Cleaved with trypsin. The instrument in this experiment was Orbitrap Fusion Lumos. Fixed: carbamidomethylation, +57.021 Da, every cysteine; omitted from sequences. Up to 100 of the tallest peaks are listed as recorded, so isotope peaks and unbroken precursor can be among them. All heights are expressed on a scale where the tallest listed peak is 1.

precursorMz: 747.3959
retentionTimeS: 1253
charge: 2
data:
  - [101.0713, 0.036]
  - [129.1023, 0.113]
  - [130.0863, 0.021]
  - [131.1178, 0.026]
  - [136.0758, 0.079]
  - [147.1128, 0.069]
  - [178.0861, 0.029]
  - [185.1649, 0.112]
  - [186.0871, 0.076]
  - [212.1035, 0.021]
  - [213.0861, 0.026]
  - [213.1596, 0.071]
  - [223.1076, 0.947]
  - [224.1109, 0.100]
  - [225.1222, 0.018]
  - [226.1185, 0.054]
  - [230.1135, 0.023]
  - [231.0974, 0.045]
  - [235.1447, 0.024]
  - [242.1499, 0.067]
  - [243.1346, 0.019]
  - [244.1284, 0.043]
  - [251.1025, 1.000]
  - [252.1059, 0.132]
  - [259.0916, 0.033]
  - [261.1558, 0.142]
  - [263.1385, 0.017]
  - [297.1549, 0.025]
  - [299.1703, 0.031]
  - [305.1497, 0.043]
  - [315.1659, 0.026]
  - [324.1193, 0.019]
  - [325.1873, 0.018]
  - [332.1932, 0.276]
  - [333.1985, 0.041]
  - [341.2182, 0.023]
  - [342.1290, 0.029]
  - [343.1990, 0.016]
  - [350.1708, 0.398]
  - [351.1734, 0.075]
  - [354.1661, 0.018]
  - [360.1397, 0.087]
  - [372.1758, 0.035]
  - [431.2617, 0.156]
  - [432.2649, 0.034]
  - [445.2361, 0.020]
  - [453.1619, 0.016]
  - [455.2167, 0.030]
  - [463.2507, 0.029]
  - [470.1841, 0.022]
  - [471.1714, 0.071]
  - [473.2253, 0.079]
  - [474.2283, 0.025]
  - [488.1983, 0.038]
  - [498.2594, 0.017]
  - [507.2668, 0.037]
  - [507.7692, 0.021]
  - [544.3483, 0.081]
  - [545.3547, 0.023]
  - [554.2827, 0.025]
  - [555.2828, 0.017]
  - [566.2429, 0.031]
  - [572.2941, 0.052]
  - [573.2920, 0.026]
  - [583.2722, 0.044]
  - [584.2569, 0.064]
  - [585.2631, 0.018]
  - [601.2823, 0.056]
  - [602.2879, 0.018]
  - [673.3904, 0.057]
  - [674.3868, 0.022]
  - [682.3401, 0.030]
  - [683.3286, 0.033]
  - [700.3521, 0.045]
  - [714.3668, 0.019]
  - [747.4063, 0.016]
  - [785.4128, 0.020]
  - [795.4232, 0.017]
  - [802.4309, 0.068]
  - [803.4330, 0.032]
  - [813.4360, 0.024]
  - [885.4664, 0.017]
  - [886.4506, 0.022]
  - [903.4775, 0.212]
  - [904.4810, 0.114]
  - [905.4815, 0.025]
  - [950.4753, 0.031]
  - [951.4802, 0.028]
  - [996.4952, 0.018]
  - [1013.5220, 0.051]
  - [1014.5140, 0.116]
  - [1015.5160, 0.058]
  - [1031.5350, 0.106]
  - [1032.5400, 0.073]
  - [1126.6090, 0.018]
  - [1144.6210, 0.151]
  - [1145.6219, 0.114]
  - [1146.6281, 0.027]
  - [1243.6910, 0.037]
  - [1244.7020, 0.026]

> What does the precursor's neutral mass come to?
Mass (neutral) 1492.777 Da, computed as (m/z − 1.00728) × 2.

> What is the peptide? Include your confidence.
* SYVLQTEELVANK (0.99)

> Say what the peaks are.
101.0713 immonium Q
129.1023 y1-H2O
130.0863 y1-NH3
136.0758 immonium Y
147.1128 y1
185.1649 int. VL-CO
186.0871 int. AN
212.1035 int. QT-H2O
213.0861 int. TE-H2O
213.1596 int. VL
223.1076 a2
224.1109 a2 isotope
225.1222 int. EL-H2O
230.1135 int. QT
231.0974 int. TE
235.1447 int. YV-CO
242.1499 int. LQ
243.1346 int. EL
244.1284 y2-NH3
251.1025 b2
252.1059 b2 isotope
259.0916 int. EE
261.1558 y2
263.1385 int. YV
315.1659 y3-NH3
325.1873 int. LQT-H2O
332.1932 y3
333.1985 y3 isotope
341.2182 int. VLQ
342.1290 int. TEE-H2O
343.1990 int. LQT
350.1708 b3
351.1734 b3 isotope
354.1661 int. EEL-H2O
360.1397 int. TEE
372.1758 int. EEL
431.2617 y4
432.2649 y4 isotope
463.2507 b4
473.2253 int. TEEL
474.2283 int. TEEL isotope
488.1983 int. QTEE
507.2668 y9-H2O++
507.7692 y9-H2O++ isotope
544.3483 y5
545.3547 y5 isotope
673.3904 y6
802.4309 y7
803.4330 y7 isotope
885.4664 y8-H2O
886.4506 y8-NH3
903.4775 y8
904.4810 y8 isotope
905.4815 y8 2nd isotope
1013.5220 y9-H2O
1014.5140 y9-NH3
1015.5160 y9-NH3 isotope
1031.5350 y9
1032.5400 y9 isotope
1126.6090 y10-H2O
1144.6210 y10
1145.6219 y10 isotope
1146.6281 y10 2nd isotope
1243.6910 y11
1244.7020 y11 isotope

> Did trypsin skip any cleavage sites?
No missed sites.